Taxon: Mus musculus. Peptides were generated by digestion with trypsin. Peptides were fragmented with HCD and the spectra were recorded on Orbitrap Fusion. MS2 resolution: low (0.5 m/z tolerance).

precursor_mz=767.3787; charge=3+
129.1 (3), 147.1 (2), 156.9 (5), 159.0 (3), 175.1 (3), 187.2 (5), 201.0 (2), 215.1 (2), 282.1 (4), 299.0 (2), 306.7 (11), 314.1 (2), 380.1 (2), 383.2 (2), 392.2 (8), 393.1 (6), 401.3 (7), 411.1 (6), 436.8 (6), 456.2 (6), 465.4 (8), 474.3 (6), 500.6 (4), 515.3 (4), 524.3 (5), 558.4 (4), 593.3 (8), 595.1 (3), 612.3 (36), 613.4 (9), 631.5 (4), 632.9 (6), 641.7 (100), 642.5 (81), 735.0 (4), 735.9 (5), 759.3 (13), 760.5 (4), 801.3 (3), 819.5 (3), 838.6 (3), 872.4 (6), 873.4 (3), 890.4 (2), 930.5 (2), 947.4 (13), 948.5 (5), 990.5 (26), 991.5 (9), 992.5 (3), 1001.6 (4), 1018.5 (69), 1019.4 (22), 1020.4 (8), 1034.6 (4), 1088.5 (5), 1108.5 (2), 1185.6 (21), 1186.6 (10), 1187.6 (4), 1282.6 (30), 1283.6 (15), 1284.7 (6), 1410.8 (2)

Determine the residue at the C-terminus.
Arginine, symbol R.

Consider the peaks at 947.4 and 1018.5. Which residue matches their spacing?
The residue mass of alanine (A) is 71.0, which matches the gap of 71.1.

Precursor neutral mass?
Neutral mass = 3 × (m/z − 1.00728) = 2299.114 Da.

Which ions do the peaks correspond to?
y1 (175.1) | y6²⁺ (306.7) | b5-NH3 (456.2) | b11²⁺ (474.3) | y5 (515.3) | b13²⁺ (558.4) | y11²⁺ (593.3) | y6 (612.3) | y6 isotope (613.4) | y12-H2O²⁺ (632.9) | y12²⁺ (641.7) | y7 (759.3) | y7 isotope (760.5) | b9-H2O (801.3) | b9 (819.5) | b10 (890.4) | b11-NH3 (930.5) | b11 (947.4) | b11 isotope (948.5) | y9 (1001.6) | b12 (1018.5) | b12 isotope (1019.4) | y10 (1088.5) | y11 (1185.6) | y11 isotope (1186.6) | y12 (1282.6) | y12 isotope (1283.6) | y14 (1410.8)

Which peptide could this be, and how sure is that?
ARSTGSASTAGAPPSELFPGPGER 98%